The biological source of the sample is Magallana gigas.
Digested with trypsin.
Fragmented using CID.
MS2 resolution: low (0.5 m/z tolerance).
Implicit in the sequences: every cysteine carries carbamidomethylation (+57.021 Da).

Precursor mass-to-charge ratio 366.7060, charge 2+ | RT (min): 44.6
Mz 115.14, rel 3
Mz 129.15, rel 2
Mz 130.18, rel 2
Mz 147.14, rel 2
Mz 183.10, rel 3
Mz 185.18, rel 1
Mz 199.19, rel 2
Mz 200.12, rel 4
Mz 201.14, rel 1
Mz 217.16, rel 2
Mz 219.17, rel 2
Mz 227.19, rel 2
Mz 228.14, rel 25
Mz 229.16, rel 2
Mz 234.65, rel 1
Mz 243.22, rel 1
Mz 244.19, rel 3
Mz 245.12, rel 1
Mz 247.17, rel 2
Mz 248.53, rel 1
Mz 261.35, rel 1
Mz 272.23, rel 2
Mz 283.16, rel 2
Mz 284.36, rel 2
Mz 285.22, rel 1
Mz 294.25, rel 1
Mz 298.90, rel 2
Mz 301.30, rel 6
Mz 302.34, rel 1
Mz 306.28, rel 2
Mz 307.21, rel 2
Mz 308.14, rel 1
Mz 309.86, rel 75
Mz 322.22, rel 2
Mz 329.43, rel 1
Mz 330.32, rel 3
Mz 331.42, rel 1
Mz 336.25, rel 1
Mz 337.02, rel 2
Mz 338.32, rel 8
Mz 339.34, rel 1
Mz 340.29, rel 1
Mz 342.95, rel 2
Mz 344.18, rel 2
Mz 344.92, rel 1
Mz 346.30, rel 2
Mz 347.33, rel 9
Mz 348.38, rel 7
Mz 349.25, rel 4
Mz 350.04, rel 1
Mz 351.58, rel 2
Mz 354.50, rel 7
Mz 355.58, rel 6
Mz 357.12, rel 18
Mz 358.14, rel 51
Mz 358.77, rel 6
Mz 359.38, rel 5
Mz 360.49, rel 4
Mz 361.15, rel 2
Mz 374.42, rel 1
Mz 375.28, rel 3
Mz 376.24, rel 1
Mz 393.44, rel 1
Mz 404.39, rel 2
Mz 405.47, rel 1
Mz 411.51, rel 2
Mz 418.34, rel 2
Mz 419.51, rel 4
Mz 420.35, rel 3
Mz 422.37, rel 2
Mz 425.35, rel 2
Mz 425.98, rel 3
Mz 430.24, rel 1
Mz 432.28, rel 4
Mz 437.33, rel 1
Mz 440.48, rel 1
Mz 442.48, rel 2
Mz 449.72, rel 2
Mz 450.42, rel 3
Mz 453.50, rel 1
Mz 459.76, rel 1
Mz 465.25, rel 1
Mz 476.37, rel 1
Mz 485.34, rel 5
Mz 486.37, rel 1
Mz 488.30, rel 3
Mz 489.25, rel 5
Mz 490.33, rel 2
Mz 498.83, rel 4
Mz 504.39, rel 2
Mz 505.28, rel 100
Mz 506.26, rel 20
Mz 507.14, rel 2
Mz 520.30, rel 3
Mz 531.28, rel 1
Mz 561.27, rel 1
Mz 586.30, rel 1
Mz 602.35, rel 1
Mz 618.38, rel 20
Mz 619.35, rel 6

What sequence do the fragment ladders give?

Precursor record: m/z 366.7060 | charge 2+ | neutral mass 731.397 Da.

With water plus a proton (19.018) as the starting point, the y ladder from the C-terminus reads:
y2 244.19: +225.17 = a gap that fits K/Q + P (order open)
y? 505.28: +261.09 = a gap that fits C(+57.02) + T, or F + N, or M(+15.99) + N (order open)
y? 618.38: +113.10 = L/I
Delta mass, final y ion to intact peptide (MH+): 114.02 = possibly N, or G + G

b series, N-terminal residue first, counted from a proton (1.007):
b? 115.14: +114.13 = possibly N, or G + G
b? 228.14: +113.00 = L/I
b? 375.28: +147.14 = F
b? 432.28: +57.00 = G
b? 489.25: +56.97 = G
Subtract the last b ion from the whole peptide (MH+, less water): 225.14 = a gap that fits K/Q + P (order open)

The steps fix (114.13 Da)LFGG(225.17 Da), where a mass stands for residues that they leave open. Read L as L or I.

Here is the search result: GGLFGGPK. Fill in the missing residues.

GG weighs 114.043, for the gap of 114.13.
PK weighs 225.148, for the gap of 225.17.
The whole peptide comes to 731.397 Da, against 731.397 measured.

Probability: 99%
Annotation:
* 115.14 = b2
* 200.12 = a3
* 228.14 = b3
* 244.19 = y2
* 309.86 = y6^2+
* 357.12 = b4-18
* 375.28 = b4
* 376.24 = b4 M+1
* 432.28 = b5
* 488.30 = y5-17
* 489.25 = b6
* 490.33 = b6 M+1
* 505.28 = y5
* 506.26 = y5 M+1
* 618.38 = y6
* 619.35 = y6 M+1